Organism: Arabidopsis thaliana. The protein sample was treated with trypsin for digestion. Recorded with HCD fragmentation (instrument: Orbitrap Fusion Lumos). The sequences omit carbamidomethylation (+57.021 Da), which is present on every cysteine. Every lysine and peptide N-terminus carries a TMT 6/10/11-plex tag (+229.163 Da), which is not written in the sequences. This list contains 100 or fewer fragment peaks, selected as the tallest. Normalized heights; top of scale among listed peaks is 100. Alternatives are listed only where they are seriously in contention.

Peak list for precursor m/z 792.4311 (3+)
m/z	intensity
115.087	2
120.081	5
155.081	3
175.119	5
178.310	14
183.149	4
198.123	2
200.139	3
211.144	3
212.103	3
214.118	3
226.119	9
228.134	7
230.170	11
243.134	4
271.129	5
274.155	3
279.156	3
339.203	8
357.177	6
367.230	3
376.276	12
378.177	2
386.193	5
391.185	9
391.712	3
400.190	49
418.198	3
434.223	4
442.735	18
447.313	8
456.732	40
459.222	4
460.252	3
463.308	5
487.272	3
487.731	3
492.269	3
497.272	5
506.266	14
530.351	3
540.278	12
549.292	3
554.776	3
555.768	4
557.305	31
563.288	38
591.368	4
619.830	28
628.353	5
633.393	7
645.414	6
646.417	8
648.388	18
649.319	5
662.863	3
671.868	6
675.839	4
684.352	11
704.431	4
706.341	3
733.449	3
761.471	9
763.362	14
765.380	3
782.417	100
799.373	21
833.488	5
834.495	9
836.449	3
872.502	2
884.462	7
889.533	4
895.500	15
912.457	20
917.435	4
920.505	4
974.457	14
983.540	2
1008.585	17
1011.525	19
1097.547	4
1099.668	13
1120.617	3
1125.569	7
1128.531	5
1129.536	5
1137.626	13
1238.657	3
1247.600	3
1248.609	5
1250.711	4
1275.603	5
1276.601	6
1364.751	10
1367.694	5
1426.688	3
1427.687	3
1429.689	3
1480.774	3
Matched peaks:
ion	m/z
y1 +R	175.119
y4 +PST	460.252
y5 +P	557.305
y5++	279.156
y7 +PQ	782.417
y7++	391.712
y8 +L	895.500
y9 +L	1008.585
y10 +E	1137.626
y11 +L	1250.711
y12 +N	1364.751
b1 +H	367.230
b5	799.373
b5++	400.190
b6 +I	912.457
b6++	456.732
b7 +V	1011.525
b7++	506.266
b8 +N	1125.569
b8++	563.288
b9 +L	1238.657
b9++	619.830
b10 +E	1367.694
b10++	684.352
b11 +L	1480.774
y5-NH3	540.278
b5-H2O++	391.185
b8-NH3++	554.776
b10-NH3++	675.839
a6	884.462
int(LP-CO)	183.149
int(PQ-CO)	198.123
int(NI-CO)	200.139
int(LP)	211.144
int(VN)	214.118
int(PQ)	226.119
int(NI)	228.134
int(LE)	243.134
int(LPQ)	339.203
int(NLE)	357.177
cleaved tag	230.170
Candidates:
1. HGCTNIVNLELLPQPPSTR - 99%
Mods: only the fixed ones; Chemical formula: C100[13C]4H172N29[15N]O31S; Calculated mass: 2374.2630 Da; Error: +3.6 ppm; Backbone bonds with an ion: 12 of 18; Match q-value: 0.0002; Residues whose order the peaks leave open: G2-N5, P13-Q14, P16-T18
Probably mixed in: SSGGMGGPGGPGFPLQIGQSK/3 at m/z 792.09, with y1 376.276, y2 463.308, y3 591.368, y4 648.388, b5 649.319, b6 706.341, y5 761.471, b7 763.362, y6 889.533, b9 917.435, b10 974.457, y8 1099.668, b12 1128.531, b13 1275.603